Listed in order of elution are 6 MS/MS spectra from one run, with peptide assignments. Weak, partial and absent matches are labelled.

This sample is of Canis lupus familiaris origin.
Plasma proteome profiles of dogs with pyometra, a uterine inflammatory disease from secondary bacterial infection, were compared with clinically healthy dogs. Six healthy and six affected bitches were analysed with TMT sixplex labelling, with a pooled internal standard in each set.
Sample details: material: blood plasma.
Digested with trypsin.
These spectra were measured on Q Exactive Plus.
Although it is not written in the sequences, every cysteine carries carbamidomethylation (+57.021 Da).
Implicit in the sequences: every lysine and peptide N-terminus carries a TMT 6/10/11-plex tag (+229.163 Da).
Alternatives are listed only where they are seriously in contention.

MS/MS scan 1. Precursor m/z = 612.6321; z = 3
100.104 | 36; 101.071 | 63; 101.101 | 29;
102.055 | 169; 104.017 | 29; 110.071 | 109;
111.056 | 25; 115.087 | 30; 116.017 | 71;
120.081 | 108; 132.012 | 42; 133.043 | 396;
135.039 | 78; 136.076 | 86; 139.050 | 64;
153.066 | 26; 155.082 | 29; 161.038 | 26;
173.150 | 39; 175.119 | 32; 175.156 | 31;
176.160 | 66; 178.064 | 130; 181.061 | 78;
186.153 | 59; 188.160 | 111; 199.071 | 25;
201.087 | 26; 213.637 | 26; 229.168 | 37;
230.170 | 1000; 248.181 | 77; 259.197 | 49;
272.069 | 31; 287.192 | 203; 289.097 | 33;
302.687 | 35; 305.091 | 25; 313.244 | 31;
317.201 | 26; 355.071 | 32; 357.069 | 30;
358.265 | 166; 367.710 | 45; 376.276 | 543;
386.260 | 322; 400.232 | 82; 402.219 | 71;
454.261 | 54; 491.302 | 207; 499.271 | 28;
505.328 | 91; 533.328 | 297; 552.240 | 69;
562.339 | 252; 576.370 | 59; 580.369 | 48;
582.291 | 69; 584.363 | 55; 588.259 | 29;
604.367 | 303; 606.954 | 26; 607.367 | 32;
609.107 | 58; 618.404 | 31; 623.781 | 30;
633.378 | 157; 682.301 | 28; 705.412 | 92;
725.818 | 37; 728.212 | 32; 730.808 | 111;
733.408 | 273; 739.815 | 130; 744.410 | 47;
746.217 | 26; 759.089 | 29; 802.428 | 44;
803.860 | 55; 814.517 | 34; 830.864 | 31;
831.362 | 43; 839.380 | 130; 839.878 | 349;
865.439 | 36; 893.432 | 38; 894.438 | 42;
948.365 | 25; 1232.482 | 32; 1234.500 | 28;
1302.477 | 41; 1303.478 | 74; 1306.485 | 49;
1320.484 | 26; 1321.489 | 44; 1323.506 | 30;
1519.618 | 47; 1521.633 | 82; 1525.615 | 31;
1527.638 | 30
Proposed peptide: unknown

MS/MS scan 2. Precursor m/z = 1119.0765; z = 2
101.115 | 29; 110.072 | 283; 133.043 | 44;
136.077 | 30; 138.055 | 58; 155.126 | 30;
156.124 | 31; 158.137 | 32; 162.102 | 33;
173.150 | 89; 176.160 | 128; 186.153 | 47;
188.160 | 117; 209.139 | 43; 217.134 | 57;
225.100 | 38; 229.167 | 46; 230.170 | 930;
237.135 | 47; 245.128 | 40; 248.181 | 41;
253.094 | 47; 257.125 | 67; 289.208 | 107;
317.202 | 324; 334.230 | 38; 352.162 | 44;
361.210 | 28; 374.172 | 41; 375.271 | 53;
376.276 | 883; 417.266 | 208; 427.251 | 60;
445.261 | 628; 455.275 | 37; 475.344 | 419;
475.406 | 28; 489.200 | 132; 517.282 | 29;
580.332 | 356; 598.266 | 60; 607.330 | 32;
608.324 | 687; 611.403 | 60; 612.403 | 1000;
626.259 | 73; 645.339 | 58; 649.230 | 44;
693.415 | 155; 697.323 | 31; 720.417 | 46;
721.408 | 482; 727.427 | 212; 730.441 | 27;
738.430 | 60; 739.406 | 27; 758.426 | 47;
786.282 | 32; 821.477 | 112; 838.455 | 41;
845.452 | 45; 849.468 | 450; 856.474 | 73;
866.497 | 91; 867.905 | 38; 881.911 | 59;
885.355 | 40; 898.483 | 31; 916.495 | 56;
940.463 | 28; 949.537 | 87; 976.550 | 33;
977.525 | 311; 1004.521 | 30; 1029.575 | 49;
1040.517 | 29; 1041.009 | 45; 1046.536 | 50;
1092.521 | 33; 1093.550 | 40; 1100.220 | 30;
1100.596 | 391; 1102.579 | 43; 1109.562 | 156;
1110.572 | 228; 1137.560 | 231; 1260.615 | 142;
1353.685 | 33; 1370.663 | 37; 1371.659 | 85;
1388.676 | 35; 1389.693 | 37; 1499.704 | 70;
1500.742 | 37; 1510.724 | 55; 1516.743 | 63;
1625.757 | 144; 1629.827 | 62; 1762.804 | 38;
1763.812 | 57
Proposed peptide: SQYLQQCPFEDHVK [99%]
PTMs: only the fixed ones
Monoisotopic mass: 2236.1352 Da
From protein: Albumin (ALB, P49822)
Protein's organism: Canis lupus
Annotated peaks: 110.07 -> immonium H, 133.04 -> immonium C(cam), 136.08 -> immonium Y, 209.14 -> int(HV-CO), 217.13 -> int(PF-CO), 225.10 -> int(DH-CO), 230.17 -> cleaved tag, 237.14 -> int(HV), 245.13 -> int(PF), 253.09 -> int(DH), 257.13 -> int(QQ), 289.21 -> a1, 317.20 -> b1, 352.16 -> int(DHV), 374.17 -> int(PFE), 376.28 -> y1, 417.27 -> a2, 427.25 -> b2-H2O, 445.26 -> b2, 475.34 -> y2, 489.20 -> int(PFED), 580.33 -> a3, 608.32 -> b3, 612.40 -> y3, 626.26 -> int(PFEDH), 693.42 -> a4, 721.41 -> b4, 727.43 -> y4, 821.48 -> a5, 838.46 -> y5-H2O, 849.47 -> b5, 856.47 -> y5, 881.91 -> b12++, 949.54 -> a6, 977.53 -> b6, 1100.60 -> y7, 1109.56 -> a7, 1110.57 -> parent-NH3++, 1137.56 -> b7, 1260.62 -> y8, 1370.66 -> y9-H2O, 1371.66 -> y9-NH3, 1388.68 -> y9, 1499.70 -> y10-NH3, 1510.72 -> b10, 1516.74 -> y10, 1625.76 -> b11, 1629.83 -> y11, 1762.80 -> b12, 1763.81 -> b12 iso1

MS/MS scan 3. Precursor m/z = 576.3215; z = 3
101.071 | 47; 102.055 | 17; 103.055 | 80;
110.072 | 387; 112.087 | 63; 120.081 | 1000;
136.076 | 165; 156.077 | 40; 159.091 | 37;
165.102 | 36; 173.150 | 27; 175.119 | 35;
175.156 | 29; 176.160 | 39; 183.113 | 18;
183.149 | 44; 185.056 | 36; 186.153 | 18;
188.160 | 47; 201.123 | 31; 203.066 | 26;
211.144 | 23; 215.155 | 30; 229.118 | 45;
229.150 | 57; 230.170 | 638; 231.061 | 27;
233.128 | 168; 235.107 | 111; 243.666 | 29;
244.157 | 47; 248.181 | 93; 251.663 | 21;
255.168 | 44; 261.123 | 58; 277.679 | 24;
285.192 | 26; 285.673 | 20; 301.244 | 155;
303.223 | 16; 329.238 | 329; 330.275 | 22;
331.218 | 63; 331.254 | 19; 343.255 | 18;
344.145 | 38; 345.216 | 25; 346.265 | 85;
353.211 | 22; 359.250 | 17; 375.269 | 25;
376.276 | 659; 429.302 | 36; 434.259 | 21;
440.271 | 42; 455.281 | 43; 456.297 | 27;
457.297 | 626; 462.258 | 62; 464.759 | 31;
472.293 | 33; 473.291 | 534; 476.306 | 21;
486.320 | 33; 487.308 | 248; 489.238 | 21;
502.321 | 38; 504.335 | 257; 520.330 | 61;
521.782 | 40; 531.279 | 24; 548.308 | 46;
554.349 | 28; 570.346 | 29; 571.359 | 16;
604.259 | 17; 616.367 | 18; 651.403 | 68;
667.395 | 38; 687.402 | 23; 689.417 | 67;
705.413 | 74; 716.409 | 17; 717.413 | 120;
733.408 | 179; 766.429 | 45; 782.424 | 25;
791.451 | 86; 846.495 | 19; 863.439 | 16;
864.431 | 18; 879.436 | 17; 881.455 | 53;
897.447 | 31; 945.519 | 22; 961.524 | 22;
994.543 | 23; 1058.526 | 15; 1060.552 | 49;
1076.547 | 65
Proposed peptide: VQP[+15.9949]YLDDFQK [70%]
Annotated peaks: 101.07 -> immonium Q, 120.08 -> immonium F, 136.08 -> immonium Y, 201.12 -> int(LD-CO), 203.07 -> int(DD-CO), 229.12 -> int(LD), 230.17 -> cleaved tag, 231.06 -> int(DD), 244.16 -> y2-NH3++, 301.24 -> a1, 329.24 -> b1, 344.15 -> int(LDD), 359.25 -> y1-NH3, 376.28 -> y1, 429.30 -> a2, 440.27 -> b2-NH3, 457.30 -> b2, 487.31 -> y2-NH3, 504.34 -> y2, 570.35 -> b3, 651.40 -> y3, 705.41 -> a4, 733.41 -> b4, 766.43 -> y4, 846.50 -> b5, 863.44 -> y5-H2O, 864.43 -> y5-NH3, 881.46 -> y5, 961.52 -> b6, 994.54 -> y6, 1076.55 -> b7

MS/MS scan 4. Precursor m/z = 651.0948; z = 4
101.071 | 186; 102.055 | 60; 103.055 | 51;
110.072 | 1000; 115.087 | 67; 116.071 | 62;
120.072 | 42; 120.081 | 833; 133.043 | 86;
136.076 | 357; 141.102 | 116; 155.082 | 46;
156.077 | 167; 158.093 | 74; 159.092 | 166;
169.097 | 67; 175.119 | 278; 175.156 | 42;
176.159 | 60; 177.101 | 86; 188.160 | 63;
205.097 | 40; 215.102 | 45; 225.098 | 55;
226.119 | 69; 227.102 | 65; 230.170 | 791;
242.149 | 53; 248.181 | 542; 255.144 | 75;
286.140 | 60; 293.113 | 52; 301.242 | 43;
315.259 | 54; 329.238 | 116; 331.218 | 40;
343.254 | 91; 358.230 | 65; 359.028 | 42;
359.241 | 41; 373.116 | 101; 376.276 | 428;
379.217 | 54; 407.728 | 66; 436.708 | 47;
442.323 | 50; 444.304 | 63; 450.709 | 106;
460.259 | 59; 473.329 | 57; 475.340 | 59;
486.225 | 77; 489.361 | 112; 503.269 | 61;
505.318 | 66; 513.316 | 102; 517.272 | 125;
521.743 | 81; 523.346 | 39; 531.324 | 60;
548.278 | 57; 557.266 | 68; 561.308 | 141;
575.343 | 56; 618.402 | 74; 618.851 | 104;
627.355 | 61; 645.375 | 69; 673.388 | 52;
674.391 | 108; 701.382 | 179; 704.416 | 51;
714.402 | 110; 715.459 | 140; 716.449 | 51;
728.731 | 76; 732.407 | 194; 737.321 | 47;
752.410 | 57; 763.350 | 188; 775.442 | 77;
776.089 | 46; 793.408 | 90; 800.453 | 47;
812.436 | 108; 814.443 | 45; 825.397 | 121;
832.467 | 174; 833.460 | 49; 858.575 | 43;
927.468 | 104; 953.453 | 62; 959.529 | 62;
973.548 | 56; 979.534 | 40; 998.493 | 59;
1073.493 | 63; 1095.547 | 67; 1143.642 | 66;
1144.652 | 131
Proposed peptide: TETITGFQVDAIPAN[+0.9840]GQNPIQR as its M+1 isotope [80%]
Annotated peaks: 101.07 -> immonium Q, 102.06 -> immonium E, 120.08 -> immonium F, 158.09 -> y1-NH3, 175.12 -> y1, 230.17 -> cleaved tag, 286.14 -> int(VDA), 331.22 -> b1, 460.26 -> b2, 513.32 -> y4, 548.28 -> y10++, 561.31 -> b3, 627.36 -> y5, 674.39 -> b4, 775.44 -> b5, 812.44 -> y7, 814.44 -> b6-H2O, 832.47 -> b6, 927.47 -> y8, 979.53 -> b7, 998.49 -> y9, 1095.55 -> y10

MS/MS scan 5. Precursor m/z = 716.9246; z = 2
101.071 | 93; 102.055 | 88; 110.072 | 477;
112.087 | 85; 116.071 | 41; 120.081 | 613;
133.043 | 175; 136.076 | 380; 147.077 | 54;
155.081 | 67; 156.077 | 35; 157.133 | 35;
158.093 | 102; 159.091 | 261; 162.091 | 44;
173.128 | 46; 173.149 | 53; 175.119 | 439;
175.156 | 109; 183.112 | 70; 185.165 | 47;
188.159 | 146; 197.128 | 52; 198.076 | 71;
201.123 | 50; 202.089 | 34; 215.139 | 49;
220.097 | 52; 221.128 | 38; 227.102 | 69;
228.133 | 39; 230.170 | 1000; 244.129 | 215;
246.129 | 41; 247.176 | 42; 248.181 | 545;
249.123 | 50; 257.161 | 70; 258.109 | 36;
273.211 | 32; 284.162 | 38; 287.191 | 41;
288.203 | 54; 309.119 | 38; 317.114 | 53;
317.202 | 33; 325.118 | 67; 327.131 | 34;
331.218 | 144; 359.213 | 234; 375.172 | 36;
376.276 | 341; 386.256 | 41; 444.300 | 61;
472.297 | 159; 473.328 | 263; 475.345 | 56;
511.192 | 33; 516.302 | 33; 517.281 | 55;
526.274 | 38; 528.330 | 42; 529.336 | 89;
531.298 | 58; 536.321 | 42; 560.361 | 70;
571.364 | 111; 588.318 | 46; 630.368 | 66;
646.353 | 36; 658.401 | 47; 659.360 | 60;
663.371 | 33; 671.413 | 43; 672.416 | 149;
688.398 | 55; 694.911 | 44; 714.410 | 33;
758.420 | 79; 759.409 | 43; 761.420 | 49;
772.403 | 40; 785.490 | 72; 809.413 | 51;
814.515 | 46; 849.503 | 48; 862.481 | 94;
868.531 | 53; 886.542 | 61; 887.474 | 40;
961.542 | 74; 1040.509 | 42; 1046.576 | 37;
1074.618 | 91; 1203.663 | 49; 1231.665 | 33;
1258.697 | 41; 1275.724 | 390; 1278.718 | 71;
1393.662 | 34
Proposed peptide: ELVTLTCLVR [99%]
PTMs: only the fixed ones
Monoisotopic mass: 1431.8322 Da
Annotated peaks: 102.06 -> immonium E, 112.09 -> immonium R-NH3, 133.04 -> immonium C(cam), 158.09 -> y1-NH3, 175.12 -> y1, 230.17 -> cleaved tag, 257.16 -> y2-NH3, 331.22 -> a1, 359.21 -> b1, 444.30 -> a2, 472.30 -> b2, 571.36 -> b3, 672.42 -> b4, 785.49 -> b5, 862.48 -> y7, 868.53 -> b6-H2O, 886.54 -> b6, 961.54 -> y8, 1046.58 -> b7

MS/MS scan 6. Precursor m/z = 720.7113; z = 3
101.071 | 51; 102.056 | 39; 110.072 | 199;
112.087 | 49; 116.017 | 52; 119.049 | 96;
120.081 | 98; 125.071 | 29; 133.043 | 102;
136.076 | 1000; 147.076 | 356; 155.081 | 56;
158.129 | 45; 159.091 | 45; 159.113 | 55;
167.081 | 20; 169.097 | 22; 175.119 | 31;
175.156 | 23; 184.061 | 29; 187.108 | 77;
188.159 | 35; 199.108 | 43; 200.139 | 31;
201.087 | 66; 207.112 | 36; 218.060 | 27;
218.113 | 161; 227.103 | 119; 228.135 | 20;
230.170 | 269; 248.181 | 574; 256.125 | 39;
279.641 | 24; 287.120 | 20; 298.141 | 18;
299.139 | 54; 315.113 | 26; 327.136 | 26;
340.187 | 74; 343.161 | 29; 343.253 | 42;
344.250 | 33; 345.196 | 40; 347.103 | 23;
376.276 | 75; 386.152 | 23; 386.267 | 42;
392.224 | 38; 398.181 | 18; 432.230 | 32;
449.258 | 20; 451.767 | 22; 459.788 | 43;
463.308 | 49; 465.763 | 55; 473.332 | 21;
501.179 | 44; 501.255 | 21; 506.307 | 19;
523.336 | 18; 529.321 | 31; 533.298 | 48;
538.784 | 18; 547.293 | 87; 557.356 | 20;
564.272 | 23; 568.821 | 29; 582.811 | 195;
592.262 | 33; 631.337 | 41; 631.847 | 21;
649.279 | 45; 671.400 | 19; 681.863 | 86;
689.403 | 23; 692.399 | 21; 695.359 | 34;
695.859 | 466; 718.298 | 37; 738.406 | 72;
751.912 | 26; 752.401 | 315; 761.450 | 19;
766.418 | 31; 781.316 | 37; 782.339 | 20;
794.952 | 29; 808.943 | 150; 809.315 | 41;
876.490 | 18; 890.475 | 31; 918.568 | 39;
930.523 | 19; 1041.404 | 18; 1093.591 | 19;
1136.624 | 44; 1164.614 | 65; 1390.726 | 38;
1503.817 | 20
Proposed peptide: RHPYFYAPELLYYAQ [99%]
PTMs: only the fixed ones
Monoisotopic mass: 2159.1043 Da
From protein: Albumin (ALB, P49822)
Protein's organism: Canis lupus
Annotated peaks: 101.07 -> immonium Q, 102.06 -> immonium E, 110.07 -> immonium H, 112.09 -> immonium R-NH3, 120.08 -> immonium F, 136.08 -> immonium Y, 147.08 -> y1, 169.10 -> int(AP), 199.11 -> int(PE-CO), 201.09 -> y2-NH3, 218.11 -> y2, 227.10 -> int(PE), 230.17 -> cleaved tag, 298.14 -> int(APE), 299.14 -> int(YY-CO), 327.14 -> int(YY), 340.19 -> int(PEL), 386.27 -> b1, 392.22 -> b4++, 398.18 -> int(HPY), 465.76 -> b5++, 506.31 -> b2-NH3, 538.78 -> b6-NH3++, 547.29 -> b6++, 582.81 -> b7++, 631.34 -> b8++, 695.86 -> b9++, 752.40 -> b10++, 766.42 -> b4-NH3, 808.94 -> b11++, 890.48 -> b12++, 930.52 -> b5, 1136.62 -> a7, 1164.61 -> b7